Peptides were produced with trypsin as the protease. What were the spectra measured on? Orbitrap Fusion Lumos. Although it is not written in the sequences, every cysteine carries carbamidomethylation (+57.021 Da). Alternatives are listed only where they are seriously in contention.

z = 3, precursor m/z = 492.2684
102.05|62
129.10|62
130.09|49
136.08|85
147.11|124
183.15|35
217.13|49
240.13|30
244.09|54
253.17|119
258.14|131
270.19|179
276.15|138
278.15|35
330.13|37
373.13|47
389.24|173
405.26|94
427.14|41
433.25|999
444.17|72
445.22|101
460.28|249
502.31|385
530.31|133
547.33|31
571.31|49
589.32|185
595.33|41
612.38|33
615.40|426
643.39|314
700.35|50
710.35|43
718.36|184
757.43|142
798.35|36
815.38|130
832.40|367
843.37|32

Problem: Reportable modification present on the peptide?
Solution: No, nothing to report.

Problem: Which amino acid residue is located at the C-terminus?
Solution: Lysine, K.

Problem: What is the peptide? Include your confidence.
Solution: LRYPINEEALEK 99%

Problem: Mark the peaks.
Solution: {"433.25": "b3+", "615.40": "a5+", "502.31": "a4+", "832.40": "y7+", "643.39": "b5+", "460.28": "y4+", "589.32": "y5+", "718.36": "y6+", "270.19": "b2+", "389.24": "y3+", "757.43": "b6+", "276.15": "y2+", "530.31": "b4+", "258.14": "y2-H2O+", "815.38": "y7-NH3+", "147.11": "y1+", "253.17": "b2-NH3+", "405.26": "a3+", "136.08": "imm. Y", "444.17": "internal-NEEA", "102.05": "imm. E", "129.10": "y1-H2O+", "244.09": "internal-NE", "700.35": "y6-H2O+", "217.13": "b3++", "571.31": "y5-H2O+", "130.09": "y1-NH3+", "373.13": "internal-NEE", "330.13": "internal-EEA"}

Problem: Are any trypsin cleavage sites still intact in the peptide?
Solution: After R2; 1 in total.

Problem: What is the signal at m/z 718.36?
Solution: Peak m/z 718.36 -> y6+: the last 6 residues (EEALEK), charge 1+.